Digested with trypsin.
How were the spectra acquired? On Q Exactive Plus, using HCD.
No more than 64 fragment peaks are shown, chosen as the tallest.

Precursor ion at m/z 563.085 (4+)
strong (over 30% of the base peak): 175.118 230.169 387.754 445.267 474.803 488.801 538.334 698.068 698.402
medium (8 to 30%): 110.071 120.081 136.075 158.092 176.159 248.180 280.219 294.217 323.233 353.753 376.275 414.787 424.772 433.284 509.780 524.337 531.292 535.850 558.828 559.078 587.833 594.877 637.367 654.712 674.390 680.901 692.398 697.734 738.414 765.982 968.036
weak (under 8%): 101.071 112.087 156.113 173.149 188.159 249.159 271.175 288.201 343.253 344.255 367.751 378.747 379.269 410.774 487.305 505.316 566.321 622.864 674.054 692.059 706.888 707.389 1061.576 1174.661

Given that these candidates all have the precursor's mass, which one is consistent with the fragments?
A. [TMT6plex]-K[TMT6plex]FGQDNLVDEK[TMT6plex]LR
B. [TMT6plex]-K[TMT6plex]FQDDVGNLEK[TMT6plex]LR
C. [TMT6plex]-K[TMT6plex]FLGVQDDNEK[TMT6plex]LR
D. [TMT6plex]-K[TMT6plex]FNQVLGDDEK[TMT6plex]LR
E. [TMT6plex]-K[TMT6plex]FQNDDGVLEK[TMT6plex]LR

Best fit: D
Per candidate, the matched b and y ions number 11 for A, 9 for B, 9 for C, 19 for D and 11 for E.

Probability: 0.99
Ion assignments: {"101.07": "immonium Q", "112.09": "immonium R-NH3", "120.08": "immonium F", "158.09": "y1-NH3", "175.12": "y1", "230.17": "cleaved tag", "271.18": "y2-NH3", "288.20": "y2", "294.22": "b1^2+", "323.23": "y3^2+", "367.75": "b2^2+", "378.75": "y4-H2O^2+", "387.75": "y4^2+", "424.77": "b3^2+", "445.27": "y5^2+", "487.31": "int(EK[TMT6plex])", "488.80": "b4^2+", "531.29": "y7^2+", "538.33": "b5^2+", "558.83": "parent-NH3^4+", "559.08": "parent-NH3^4+ isotope", "587.83": "y8^2+", "594.88": "b6^2+", "637.37": "y9^2+", "654.71": "b11^3+", "680.90": "b8^2+", "738.41": "b9^2+", "1061.58": "y7", "1174.66": "y8"}